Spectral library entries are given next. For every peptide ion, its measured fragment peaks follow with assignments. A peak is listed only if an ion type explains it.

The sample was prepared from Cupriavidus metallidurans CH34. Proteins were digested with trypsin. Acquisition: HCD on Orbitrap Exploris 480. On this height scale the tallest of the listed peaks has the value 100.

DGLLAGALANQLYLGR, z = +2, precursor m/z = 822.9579
157.133/21.1 [int. LA-CO]
175.119/48.3 [y(1)]
185.129/18.8 [int. LA]
242.149/16.2 [int. QL]
258.145/25.5 [a(3)]
284.198/19.9 [int. GLL]
286.140/84.5 [b(3)]
399.226/15.2 [b(4)]
508.291/15.1 [y(4)]
863.468/35.9 [y(7)]
934.514/59.1 [y(8)]
1047.589/37.4 [y(9)]
1118.621/18.2 [y(10)]
1175.654/100.0 [y(11)]
1246.695/60.4 [y(12)]
Estimated confidence: 98%

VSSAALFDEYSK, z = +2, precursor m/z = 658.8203
147.113/76.4 [y(1)]
157.133/28.4 [int. AL-CO]
159.077/28.0 [int. SA]
159.113/62.3 [a(2)]
169.098/33.4 [b(2)-H2O]
185.128/29.4 [int. AL]
187.108/46.8 [b(2)]
223.108/36.4 [int. YS-CO]
230.115/45.3 [int. SAA]
233.093/30.5 [int. YS-H2O]
234.146/25.3 [y(2)]
251.103/25.9 [int. YS]
256.130/60.9 [b(3)-H2O]
317.146/49.1 [int. SSAA]
345.178/37.9 [b(4)]
397.208/40.3 [y(3)]
508.240/28.7 [y(4)-H2O]
526.252/44.0 [y(4)]
641.289/28.2 [y(5)]
788.338/100.0 [y(6)]
901.433/71.0 [y(7)]
972.471/50.9 [y(8)]
1130.526/35.9 [y(10)]
Estimated confidence: 99%

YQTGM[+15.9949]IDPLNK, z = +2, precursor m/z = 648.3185
136.076/100.0 [Y immonium]
147.113/7.1 [y(1)]
183.149/3.8 [int. PL-CO]
205.064/2.7 [int. GM[+15.9949]]
211.144/3.4 [int. PL]
244.129/5.9 [y(2)-NH3]
261.155/24.5 [y(2)]
264.134/2.8 [a(2)]
275.102/13.9 [b(2)-NH3]
292.129/25.8 [b(2)]
306.111/5.8 [int. TGM[+15.9949]]
325.188/7.0 [int. PLN]
326.170/5.7 [int. IDP]
374.239/4.1 [y(3)]
376.154/3.7 [int. M[+15.9949]ID]
393.175/2.6 [b(3)]
453.280/3.4 [y(4)-H2O]
454.264/6.0 [y(4)-NH3]
471.292/67.6 [y(4)]
586.319/8.4 [y(5)]
699.402/5.3 [y(6)]
839.462/6.0 [y(8)-CH4SO]
903.460/6.1 [y(8)]
940.507/19.5 [y(9)-CH4SO]
1004.507/16.1 [y(9)]
Estimated confidence: 99%

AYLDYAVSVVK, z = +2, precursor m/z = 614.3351
129.102/18.4 [y(1)-H2O]
130.086/7.0 [y(1)-NH3]
136.075/92.5 [Y immonium]
147.113/16.8 [y(1)]
171.113/9.6 [int. AV]
201.123/15.3 [int. LD-CO]
207.112/100.0 [a(2)]
229.118/7.8 [int. LD]
235.107/47.5 [b(2)]
246.180/8.2 [y(2)]
350.136/12.3 [int. DYA]
432.283/15.7 [y(4)]
463.220/6.2 [b(4)]
531.351/9.7 [y(5)]
602.388/10.6 [y(6)]
765.450/14.5 [y(7)]
880.476/26.8 [y(8)]
993.561/18.5 [y(9)]
Estimated confidence: 99%

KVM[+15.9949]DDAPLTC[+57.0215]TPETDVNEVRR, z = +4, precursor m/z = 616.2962
175.119/21.7 [y(1)]
199.108/9.3 [int. TP]
227.102/10.2 [int. PE]
262.086/8.4 [int. TC[+57.0215]]
386.724/25.1 [y(6)^2+]
387.177/10.7 [b(7)^2+]
405.543/8.5 [y(10)^3+]
405.876/9.7 [y(10)^3+ isotope]
443.179/9.6 [int. PETD]
444.235/7.2 [y(7)^2+]
449.133/8.1 [int. M[+15.9949]DDA]
494.760/24.3 [y(8)^2+]
559.283/16.2 [y(9)^2+]
599.303/8.8 [y(10)-NH3^2+]
605.263/11.0 [b(5)]
607.809/100.0 [y(10)^2+]
612.297/11.9 [b(6)-CH4SO]
649.324/8.3 [y(11)-H2O^2+]
658.331/24.2 [y(11)^2+]
676.297/87.5 [b(6)]
729.836/10.8 [y(12)-NH3^2+]
738.350/32.2 [y(12)^2+]
772.433/8.0 [y(6)]
788.871/41.5 [y(13)^2+]
885.436/6.7 [y(15)-NH3^2+]
886.433/17.3 [b(8)]
1197.591/7.0 [y(10)-NH3]
Estimated confidence: 99%